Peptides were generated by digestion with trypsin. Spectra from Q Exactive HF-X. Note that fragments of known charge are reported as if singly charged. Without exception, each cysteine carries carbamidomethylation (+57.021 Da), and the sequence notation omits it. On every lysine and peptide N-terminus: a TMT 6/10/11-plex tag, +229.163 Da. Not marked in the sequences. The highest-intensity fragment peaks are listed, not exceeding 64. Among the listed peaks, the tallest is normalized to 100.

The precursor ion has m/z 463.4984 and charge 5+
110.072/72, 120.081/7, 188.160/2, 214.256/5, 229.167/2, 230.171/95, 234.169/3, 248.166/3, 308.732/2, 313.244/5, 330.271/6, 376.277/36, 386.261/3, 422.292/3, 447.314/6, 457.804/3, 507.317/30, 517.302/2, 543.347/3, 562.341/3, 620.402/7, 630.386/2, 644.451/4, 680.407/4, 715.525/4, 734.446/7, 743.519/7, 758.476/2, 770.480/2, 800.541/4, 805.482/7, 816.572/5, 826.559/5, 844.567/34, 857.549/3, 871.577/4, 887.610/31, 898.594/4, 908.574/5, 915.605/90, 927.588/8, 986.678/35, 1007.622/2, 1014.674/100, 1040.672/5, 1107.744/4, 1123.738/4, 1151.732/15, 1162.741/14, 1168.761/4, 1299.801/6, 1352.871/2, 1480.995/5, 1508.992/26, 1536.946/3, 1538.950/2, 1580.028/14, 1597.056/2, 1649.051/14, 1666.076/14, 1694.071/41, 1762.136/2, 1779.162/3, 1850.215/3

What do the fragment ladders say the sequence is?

The precursor sits at m/z 463.4984 with charge 5+, so the neutral mass is 2312.456 Da.

In the y series, reading runs from the C-terminus and begins at water plus a proton (19.018):
y1 376.277: +357.259 = K(+229.16)
y2 507.317: +131.040 = M
y3 620.402: +113.085 = L/I
y4 734.446: +114.044 = N
y5 805.482: +71.036 = A
y6 1162.741: +357.259 = K(+229.16)
y7 1299.801: +137.060 = H
How far from the last y ion to MH+? 1013.66 = a stretch that the mass alone does not identify

From a start of one proton (1.007), the b ions read from the N-terminal end:
b2 644.451: +643.444 = possibly G + K(+229.16), after taking off the terminal +229.16
b3 743.519: +99.068 = V
b4 844.567: +101.048 = T
b5 915.605: +71.038 = A
b6 1014.674: +99.069 = V
b7 1151.732: +137.058 = H
b8 1508.992: +357.260 = K(+229.16)
b9 1580.028: +71.036 = A
b10 1694.071: +114.043 = N
Beyond the last b ion, up to the whole peptide (MH+, less water): 601.38 = a stretch that the mass alone does not identify

These steps get as far as [643.444 Da]VTAVHKANLMK, leaving the gaps open. Mass does not tell L from I, so L stands for either.

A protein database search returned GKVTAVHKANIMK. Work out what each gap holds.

(+229.16)-GK(+229.16) weighs 643.442, for the gap of 643.444.
Whole peptide: calculated 2312.454 Da, measured 2312.456.

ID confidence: 0.99
Matched peaks: b6 at 1014.67, whole tag at 230.17, b5 at 915.61, H immonium at 110.07, b10 at 1694.07, y1 at 376.28, a6 at 986.68, b4 at 844.57, a5 at 887.61, y2 at 507.32, b8 at 1508.99, b7 at 1151.73, y6 at 1162.74, a10 at 1666.08, b9 at 1580.03, y5 at 805.48, b3 at 743.52, y3 at 620.40, y4 at 734.45, y7 at 1299.80, a4 at 816.57, b4-H2O at 826.56, a8 at 1481.00, b2 at 644.45, int HKAN at 680.41, a7 at 1123.74, a3 at 715.53, int KAN at 543.35